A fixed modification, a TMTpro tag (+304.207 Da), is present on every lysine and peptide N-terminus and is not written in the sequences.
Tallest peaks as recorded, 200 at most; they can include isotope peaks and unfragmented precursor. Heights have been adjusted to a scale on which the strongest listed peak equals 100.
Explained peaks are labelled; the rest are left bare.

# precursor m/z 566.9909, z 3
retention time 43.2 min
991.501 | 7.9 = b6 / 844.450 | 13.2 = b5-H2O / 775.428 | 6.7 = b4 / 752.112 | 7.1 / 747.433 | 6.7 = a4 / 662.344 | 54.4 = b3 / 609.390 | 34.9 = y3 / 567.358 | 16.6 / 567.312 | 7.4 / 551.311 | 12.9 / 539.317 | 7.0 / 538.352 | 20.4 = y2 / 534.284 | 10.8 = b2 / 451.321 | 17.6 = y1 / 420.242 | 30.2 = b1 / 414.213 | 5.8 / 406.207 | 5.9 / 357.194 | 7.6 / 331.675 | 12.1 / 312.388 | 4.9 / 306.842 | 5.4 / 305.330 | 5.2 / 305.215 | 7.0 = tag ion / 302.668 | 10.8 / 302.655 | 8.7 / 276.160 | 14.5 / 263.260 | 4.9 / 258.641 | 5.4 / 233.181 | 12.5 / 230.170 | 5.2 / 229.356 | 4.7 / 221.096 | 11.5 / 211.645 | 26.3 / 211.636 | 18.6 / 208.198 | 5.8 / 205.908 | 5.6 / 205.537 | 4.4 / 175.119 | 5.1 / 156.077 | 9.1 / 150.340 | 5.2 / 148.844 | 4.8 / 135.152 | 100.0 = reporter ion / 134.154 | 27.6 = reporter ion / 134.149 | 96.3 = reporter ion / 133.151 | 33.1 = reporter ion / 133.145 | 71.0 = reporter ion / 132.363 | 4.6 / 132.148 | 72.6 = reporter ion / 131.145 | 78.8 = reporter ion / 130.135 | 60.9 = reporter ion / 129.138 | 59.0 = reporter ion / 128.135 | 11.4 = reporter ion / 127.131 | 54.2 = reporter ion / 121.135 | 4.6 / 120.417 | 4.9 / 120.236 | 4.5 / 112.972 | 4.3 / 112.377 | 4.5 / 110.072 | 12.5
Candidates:
1. DNQLSEVASK | 0.99
Chemical formula: C60[13C]14H125N15[15N]4O25 | Calculated monoisotopic mass: 1697.9445 Da | Precursor error: +3.7 ppm | Matched intensity: 74% | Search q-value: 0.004 | Protein match: EG331392 protein (Gm5124, B2RQA0) | Residues: 24-33 | Neutral mass: 1697.951 Da | Order not fixed by the main ion series: S5-E6

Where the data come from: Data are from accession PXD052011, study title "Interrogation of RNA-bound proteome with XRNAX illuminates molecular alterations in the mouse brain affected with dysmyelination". The sample derives from Mus musculus. Trizol phase separation; XRNAX interphase extraction after 254 nm UV crosslinking, silica purification, RNase A; trypsin digestion, on-column TMT labelling, high-pH fractionation; nano-LC PepMap C18, Q Exactive HF-X, HCD, data-dependent acquisition. The sample: material: whole brain. Proteolysis was carried out with trypsin. Fragmentation by HCD; spectra measured on Q Exactive HF-X.